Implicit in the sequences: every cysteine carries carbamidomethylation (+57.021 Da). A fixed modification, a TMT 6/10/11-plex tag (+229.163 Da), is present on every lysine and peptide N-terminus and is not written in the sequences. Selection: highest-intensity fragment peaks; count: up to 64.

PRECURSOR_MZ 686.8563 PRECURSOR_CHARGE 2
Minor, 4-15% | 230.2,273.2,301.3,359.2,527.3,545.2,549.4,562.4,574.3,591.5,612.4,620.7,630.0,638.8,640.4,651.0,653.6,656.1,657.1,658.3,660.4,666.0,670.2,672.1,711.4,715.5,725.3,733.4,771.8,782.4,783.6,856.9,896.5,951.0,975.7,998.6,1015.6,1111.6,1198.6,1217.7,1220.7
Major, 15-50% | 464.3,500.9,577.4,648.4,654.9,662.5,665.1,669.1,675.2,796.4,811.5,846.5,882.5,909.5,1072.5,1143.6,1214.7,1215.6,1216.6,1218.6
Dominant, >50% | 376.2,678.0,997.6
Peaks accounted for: y3 = 376.2 | y5 = 562.4 | y6 = 725.3 | y7 = 796.4 | y8 = 909.5 | y9 = 1072.5 | b1 = 301.3 | b2 = 464.3 | b3 = 577.4 | b4 = 648.4 | b5 = 811.5 | b6 = 882.5 | b7 = 997.6 | b8 = 1111.6 | b9 = 1198.6 | y3-NH3 = 359.2 | y5-NH3 = 545.2 | a1 = 273.2 | a3 = 549.4 | p-H2O²⁺ = 678.0 | b7 M+1 = 998.6
Best hit: AYLAYADNSR (99%)
Modified residues: only the fixed ones
Elemental formula: C58[13C]4H94N15[15N]O19
Calculated mass: 1371.6986 Da
Mass error: -0.4 ppm
Cleavages seen: 9 of 9
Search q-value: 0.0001
Organism: Homo sapiens
Precursor neutral mass: 1371.698 Da
Stretches of unproven order: none

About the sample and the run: Taxon: Homo sapiens. Sample conditions: fraction: 5. enzyme=trypsin. Acquired on Orbitrap Fusion Lumos with CID. MS2 resolution: low (0.5 m/z tolerance).